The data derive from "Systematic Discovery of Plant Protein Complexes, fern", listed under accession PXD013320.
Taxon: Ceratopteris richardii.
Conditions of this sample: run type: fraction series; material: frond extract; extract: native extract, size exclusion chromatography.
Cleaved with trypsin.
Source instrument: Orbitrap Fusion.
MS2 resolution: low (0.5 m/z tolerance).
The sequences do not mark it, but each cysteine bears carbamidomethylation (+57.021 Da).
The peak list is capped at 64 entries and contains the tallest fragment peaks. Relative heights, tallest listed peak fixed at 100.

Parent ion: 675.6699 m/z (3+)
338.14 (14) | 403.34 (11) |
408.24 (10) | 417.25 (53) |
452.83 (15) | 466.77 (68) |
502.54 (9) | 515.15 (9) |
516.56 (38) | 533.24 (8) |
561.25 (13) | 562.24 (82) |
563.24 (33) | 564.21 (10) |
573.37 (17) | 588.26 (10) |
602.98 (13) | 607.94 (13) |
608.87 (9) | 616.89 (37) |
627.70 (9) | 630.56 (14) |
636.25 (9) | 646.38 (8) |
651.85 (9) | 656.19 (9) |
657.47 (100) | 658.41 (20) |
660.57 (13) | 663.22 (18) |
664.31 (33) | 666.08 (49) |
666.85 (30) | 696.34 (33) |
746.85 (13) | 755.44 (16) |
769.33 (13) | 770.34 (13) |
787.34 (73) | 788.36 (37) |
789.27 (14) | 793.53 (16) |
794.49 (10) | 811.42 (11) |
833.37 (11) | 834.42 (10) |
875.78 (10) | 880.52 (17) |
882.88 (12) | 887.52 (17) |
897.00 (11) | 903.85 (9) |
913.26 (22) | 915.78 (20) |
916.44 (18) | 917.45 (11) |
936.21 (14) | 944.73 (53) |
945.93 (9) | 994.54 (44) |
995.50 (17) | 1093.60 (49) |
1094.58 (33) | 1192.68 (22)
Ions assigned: b8²⁺ at 417.25; b9²⁺ at 466.77; b10²⁺ at 516.56; y4 or b6 at 533.24; b11²⁺ at 573.37; b12-H2O²⁺ at 607.94; b12²⁺ at 616.89; b7 at 696.34; y12²⁺ or b14²⁺ at 746.85; y6 at 793.53; y6 isotope at 794.49; b15²⁺ at 811.42; b8 at 833.37; b16²⁺ at 875.78; y7 at 880.52; y15²⁺ at 887.52; y17²⁺ at 944.73; y8 at 994.54; y8 isotope at 995.50; y9 at 1093.60; y9 isotope at 1094.58; y10 at 1192.68
Sequence: HGGPPSYHVVNSLFEQTR
Estimated confidence: 99%
Modifications: none
Share of listed intensity explained: 41%
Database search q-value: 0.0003
Order not fixed by the main ion series: P4-Y7, L13-E15, T17-R18